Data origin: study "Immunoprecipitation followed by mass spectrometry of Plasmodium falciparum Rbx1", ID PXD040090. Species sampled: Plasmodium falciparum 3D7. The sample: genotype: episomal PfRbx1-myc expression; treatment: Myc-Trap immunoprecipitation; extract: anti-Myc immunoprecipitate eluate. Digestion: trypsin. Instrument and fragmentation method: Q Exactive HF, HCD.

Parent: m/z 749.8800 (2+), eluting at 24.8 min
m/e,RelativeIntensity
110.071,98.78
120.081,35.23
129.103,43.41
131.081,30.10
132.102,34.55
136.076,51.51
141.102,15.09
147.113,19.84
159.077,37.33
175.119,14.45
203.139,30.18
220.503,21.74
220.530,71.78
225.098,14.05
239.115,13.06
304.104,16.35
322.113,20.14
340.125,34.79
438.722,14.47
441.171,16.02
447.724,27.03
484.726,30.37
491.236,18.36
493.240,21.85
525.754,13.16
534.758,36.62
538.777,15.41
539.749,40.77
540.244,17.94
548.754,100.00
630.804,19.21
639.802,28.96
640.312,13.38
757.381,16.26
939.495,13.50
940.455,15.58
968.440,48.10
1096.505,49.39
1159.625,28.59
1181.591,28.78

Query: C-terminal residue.
The residue is leucine or isoleucine (L/I).

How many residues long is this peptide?
Residue count: 13.

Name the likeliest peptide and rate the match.
DSHTLREEQLSAL
P(correct): 0.99

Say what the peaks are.
548.754 b9(2+), 110.071 Imm-H, 1096.505 b9, 968.440 b8, 539.749 b9-18(2+), 159.077 int(SA), 340.125 b3, 132.102 y1, 484.726 b8(2+), 203.139 y2, 131.081 int(SA-28), 639.802 b11-18(2+), 1159.625 y10, 322.113 b3-18, 540.244 b9-17(2+), 441.171 b4, 225.098 int(SH), 239.115 int(HT)

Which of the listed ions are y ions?
y1, y2 and y10.

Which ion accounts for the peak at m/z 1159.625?
Peak at m/z 1159.625, assigned y10: the last 10 residues (TLREEQLSAL), charge 1+.